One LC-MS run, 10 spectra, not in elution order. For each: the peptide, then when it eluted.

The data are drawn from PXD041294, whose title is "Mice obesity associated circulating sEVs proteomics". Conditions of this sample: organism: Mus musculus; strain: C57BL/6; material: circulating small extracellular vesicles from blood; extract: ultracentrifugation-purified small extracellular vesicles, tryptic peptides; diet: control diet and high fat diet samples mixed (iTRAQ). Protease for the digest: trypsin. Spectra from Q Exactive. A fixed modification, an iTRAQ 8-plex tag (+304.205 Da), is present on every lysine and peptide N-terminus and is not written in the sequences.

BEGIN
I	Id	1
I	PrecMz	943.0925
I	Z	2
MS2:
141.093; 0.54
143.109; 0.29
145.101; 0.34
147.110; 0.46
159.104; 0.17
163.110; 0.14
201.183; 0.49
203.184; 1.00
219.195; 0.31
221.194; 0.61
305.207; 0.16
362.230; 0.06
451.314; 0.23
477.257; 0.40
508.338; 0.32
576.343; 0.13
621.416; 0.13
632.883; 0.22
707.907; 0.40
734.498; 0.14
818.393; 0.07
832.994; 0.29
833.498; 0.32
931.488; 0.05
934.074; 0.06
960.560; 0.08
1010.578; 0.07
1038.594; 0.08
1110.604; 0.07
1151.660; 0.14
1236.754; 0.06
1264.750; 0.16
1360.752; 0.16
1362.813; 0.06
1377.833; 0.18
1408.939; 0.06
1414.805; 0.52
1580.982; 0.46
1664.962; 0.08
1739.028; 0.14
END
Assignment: GDKELLIGK, probability 0.99
Fragment assignments:
| m/z | ion |
|---|---|
| 477.26 | b2 |
| 508.34 | y2 |
| 451.31 | y1 |
| 632.88 | b6^2 |
| 1377.83 | b7 |
| 1264.75 | b6 |
| 305.21 | intact tag |
| 734.50 | y4 |
| 576.34 | b5^2 |
| 621.42 | y3 |
| 1038.59 | b4 |
| 362.23 | b1 |
| 934.07 | prec-H2O^2 |
RT: 26.2 min

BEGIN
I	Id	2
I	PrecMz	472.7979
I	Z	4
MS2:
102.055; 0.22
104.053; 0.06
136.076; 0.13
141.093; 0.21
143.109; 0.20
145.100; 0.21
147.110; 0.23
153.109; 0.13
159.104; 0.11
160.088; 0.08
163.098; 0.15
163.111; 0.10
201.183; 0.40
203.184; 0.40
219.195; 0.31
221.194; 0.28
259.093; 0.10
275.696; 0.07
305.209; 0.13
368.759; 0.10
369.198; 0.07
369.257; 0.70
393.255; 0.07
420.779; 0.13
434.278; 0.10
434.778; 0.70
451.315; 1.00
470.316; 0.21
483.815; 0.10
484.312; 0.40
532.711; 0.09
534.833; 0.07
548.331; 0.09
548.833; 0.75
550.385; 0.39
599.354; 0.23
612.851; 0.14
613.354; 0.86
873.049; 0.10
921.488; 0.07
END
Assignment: KMVEEIVK, probability 0.99
Fragment assignments:
| m/z | ion |
|---|---|
| 451.32 | y1 |
| 613.35 | b5^2 |
| 548.83 | b4^2 |
| 434.78 | b2^2 |
| 369.26 | b1^2 |
| 484.31 | b3^2 |
| 550.39 | y2 |
| 102.06 | Imm-E |
| 305.21 | intact tag |
| 259.09 | int. EE |
| 275.70 | y2^2 |
| 104.05 | Imm-M |
RT: 29.0 min

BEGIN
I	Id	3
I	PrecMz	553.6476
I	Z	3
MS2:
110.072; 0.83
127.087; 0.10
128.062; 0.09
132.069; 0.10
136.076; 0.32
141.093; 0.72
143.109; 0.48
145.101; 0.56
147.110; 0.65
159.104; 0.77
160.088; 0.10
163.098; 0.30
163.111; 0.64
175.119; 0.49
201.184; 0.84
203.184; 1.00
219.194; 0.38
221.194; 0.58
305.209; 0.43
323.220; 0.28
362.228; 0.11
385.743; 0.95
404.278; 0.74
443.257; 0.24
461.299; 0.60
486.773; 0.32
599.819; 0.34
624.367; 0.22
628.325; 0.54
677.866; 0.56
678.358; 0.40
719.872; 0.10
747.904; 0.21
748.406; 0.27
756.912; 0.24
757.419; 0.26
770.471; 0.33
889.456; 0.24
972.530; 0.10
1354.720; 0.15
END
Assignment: VGPESDKYR, probability 0.99
Fragment assignments:
| m/z | ion |
|---|---|
| 385.74 | y3^2 |
| 404.28 | b1 |
| 461.30 | b2 |
| 628.33 | y8^2 |
| 175.12 | y1 |
| 305.21 | intact tag |
| 599.82 | y7^2 |
| 770.47 | y3 |
| 486.77 | y5^2 |
| 136.08 | Imm-Y |
| 889.46 | b6 |
| 443.26 | y4^2 |
| 972.53 | y5 |
RT: 16.2 min

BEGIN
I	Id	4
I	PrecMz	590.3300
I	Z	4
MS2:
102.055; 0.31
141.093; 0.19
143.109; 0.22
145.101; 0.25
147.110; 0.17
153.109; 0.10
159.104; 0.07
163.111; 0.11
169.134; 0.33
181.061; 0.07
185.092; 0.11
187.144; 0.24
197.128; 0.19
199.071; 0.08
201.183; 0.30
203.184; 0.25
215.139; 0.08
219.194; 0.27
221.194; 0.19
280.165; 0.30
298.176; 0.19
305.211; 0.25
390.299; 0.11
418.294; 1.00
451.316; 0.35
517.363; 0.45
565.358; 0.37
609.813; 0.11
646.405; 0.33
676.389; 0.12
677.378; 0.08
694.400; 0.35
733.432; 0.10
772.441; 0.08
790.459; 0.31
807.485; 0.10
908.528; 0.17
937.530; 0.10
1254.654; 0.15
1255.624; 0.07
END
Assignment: LVESGFTTDPVTIENK, probability 0.99
Fragment assignments:
| m/z | ion |
|---|---|
| 418.29 | b1 |
| 517.36 | b2 |
| 565.36 | y2 |
| 694.40 | y3 |
| 451.32 | y1 |
| 646.41 | b3 |
| 169.13 | int. PV-CO |
| 102.06 | Imm-E |
| 790.46 | b5 |
| 280.17 | int. PVT-H2O |
| 305.21 | intact tag |
| 187.14 | int. TI-CO |
| 197.13 | int. PV |
| 298.18 | int. PVT |
| 908.53 | y5 |
| 1254.65 | b9 |
| 676.39 | y3-H2O |
| 390.30 | a1 |
| 733.43 | b4 |
| 937.53 | b6 |
| 807.49 | y4 |
| 215.14 | int. TI |
| 772.44 | b5-H2O |
| 677.38 | y3-NH3 |
RT: 40.4 min

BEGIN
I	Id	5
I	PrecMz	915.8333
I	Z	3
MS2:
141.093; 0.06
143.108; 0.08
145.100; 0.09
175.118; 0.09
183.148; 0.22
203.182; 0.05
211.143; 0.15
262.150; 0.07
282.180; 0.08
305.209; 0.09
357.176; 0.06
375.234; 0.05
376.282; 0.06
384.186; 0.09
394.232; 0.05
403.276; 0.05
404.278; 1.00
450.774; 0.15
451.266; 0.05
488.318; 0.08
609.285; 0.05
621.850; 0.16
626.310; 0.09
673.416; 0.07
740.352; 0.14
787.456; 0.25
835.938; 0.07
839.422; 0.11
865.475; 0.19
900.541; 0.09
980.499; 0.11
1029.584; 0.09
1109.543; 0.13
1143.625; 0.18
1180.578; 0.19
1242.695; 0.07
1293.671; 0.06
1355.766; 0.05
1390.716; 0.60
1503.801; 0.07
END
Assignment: VPTANLENVLPLAEDFTEILSR, probability 0.99
Fragment assignments:
| m/z | ion |
|---|---|
| 404.28 | b1 |
| 1390.72 | y12 |
| 787.46 | b5 |
| 183.15 | int. LP-CO |
| 865.48 | y7 |
| 1180.58 | y10 |
| 1143.63 | b8 |
| 211.14 | int. LP |
| 1109.54 | y9 |
| 980.50 | y8 |
| 1029.58 | b7 |
| 175.12 | y1 |
| 305.21 | intact tag |
| 384.19 | int. PTAN |
| 900.54 | b6 |
| 626.31 | int. PTANLE |
| 488.32 | y4 |
| 282.18 | int. PLA |
| 1242.70 | b9 |
| 262.15 | y2 |
| 673.42 | b4 |
| 1503.80 | y13 |
| 376.28 | a1 |
| 1293.67 | y11 |
| 357.18 | int. NLE |
| 375.23 | y3 |
RT: 53.1 min

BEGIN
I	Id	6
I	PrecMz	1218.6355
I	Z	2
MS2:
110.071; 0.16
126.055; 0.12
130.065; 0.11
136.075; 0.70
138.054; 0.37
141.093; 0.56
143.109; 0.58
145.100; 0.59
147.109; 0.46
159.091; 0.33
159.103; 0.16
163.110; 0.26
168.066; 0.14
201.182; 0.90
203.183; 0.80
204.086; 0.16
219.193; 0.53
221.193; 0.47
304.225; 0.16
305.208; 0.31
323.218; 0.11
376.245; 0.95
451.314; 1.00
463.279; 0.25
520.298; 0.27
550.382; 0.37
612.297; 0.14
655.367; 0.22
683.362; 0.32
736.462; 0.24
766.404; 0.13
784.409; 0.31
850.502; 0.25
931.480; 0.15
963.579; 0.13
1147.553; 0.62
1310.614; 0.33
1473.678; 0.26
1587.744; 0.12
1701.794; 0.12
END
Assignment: ASGYTFTDYYINWVK, probability 0.99
Fragment assignments:
| m/z | ion |
|---|---|
| 451.31 | y1 |
| 376.25 | b1 |
| 136.08 | Imm-Y |
| 1147.55 | b8 |
| 550.38 | y2 |
| 1310.61 | b9 |
| 159.09 | Imm-W |
| 683.36 | b4 |
| 784.41 | b5 |
| 305.21 | intact tag |
| 520.30 | b3 |
| 1473.68 | b10 |
| 463.28 | b2 |
| 850.50 | y4 |
| 736.46 | y3 |
| 655.37 | a4 |
| 931.48 | b6 |
| 963.58 | y5 |
| 766.40 | b5-H2O |
RT: 50.6 min

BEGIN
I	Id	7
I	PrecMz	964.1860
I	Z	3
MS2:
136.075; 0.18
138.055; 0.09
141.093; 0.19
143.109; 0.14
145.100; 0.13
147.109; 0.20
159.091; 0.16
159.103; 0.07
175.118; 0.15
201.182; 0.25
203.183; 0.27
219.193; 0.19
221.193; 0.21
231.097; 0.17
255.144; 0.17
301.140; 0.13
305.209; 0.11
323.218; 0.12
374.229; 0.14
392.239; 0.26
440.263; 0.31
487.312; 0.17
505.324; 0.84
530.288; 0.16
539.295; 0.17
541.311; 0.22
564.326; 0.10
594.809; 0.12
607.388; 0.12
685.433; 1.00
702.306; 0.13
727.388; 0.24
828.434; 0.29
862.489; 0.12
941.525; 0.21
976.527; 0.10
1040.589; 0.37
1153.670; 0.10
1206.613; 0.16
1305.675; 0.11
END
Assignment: SIPPYNTEVTETTIVITWTPAPR, probability 0.99
Fragment assignments:
| m/z | ion |
|---|---|
| 505.32 | b2 |
| 1040.59 | y9 |
| 440.26 | y4 |
| 828.43 | y7 |
| 392.24 | b1 |
| 727.39 | y6 |
| 541.31 | y5 |
| 941.53 | y8 |
| 136.08 | Imm-Y |
| 255.14 | y2-NH3 |
| 487.31 | b2-H2O |
| 231.10 | int. TE |
| 1206.61 | b8 |
| 159.09 | Imm-W |
| 175.12 | y1 |
| 702.31 | int. PPYNTE |
| 862.49 | b5 |
| 1305.68 | b9 |
| 976.53 | b6 |
| 1153.67 | y10 |
RT: 59.0 min

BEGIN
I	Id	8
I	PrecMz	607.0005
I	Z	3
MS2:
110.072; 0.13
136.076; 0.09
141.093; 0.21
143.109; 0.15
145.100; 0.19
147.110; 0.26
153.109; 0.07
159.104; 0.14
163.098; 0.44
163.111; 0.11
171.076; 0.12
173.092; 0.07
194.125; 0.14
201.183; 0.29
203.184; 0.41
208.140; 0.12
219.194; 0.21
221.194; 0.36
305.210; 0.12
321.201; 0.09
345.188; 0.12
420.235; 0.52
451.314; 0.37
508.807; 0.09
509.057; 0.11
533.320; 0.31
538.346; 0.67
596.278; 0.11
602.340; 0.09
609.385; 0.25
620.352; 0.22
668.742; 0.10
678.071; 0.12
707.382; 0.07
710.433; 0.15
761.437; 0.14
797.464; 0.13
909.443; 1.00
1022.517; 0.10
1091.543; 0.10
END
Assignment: DLSSSDLSTASK, probability 0.99
Fragment assignments:
| m/z | ion |
|---|---|
| 909.44 | b6 |
| 538.35 | y2 |
| 420.24 | b1 |
| 451.31 | y1 |
| 533.32 | b2 |
| 609.39 | y3 |
| 620.35 | b3 |
| 710.43 | y4 |
| 797.46 | y5 |
| 305.21 | intact tag |
| 1022.52 | b7 |
| 1091.54 | b8-H2O |
| 602.34 | b3-H2O |
| 707.38 | b4 |
| 173.09 | int. TA |
RT: 23.9 min

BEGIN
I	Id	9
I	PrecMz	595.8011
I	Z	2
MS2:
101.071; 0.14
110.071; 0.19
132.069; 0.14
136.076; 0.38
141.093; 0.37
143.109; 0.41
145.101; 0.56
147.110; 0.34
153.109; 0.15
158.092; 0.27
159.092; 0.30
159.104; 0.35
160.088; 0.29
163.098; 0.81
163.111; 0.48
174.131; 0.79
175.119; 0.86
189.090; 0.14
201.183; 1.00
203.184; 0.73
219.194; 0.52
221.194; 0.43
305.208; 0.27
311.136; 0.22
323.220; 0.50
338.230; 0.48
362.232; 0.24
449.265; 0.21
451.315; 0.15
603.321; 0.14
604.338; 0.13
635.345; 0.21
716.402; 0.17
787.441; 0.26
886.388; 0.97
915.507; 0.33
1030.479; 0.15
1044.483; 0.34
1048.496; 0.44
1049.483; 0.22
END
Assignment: GSWYSMR, probability 0.95
Fragment assignments:
| m/z | ion |
|---|---|
| 175.12 | y1 |
| 136.08 | Imm-Y |
| 159.09 | Imm-W |
| 158.09 | y1-NH3 |
| 362.23 | b1 |
| 449.27 | b2 |
| 635.35 | b3 |
RT: 25.8 min

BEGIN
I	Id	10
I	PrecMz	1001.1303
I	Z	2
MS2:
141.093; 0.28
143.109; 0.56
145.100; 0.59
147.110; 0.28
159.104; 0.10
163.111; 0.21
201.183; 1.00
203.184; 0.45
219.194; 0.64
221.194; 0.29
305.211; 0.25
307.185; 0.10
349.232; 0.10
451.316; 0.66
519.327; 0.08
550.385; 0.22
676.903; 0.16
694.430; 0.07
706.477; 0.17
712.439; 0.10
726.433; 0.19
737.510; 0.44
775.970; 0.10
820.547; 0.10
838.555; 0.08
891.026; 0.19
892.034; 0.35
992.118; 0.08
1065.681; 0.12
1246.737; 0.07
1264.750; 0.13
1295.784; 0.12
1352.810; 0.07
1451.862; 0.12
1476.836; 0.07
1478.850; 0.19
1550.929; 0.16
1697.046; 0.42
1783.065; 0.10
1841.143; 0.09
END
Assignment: KTLNTEGVVK, probability 0.99
Fragment assignments:
| m/z | ion |
|---|---|
| 451.32 | y1 |
| 737.51 | b1 |
| 305.21 | intact tag |
| 550.39 | y2 |
| 726.43 | b8^2 |
| 706.48 | y4 |
| 1550.93 | b9 |
| 676.90 | b7^2 |
| 1264.75 | y9 |
| 1451.86 | b8 |
| 1295.78 | b6 |
| 1065.68 | b4 |
| 775.97 | b9^2 |
| 820.55 | b2-H2O |
| 838.56 | b2 |
| 992.12 | prec-H2O^2 |
| 1352.81 | b7 |
| 1246.74 | y9-H2O |
RT: 18.5 min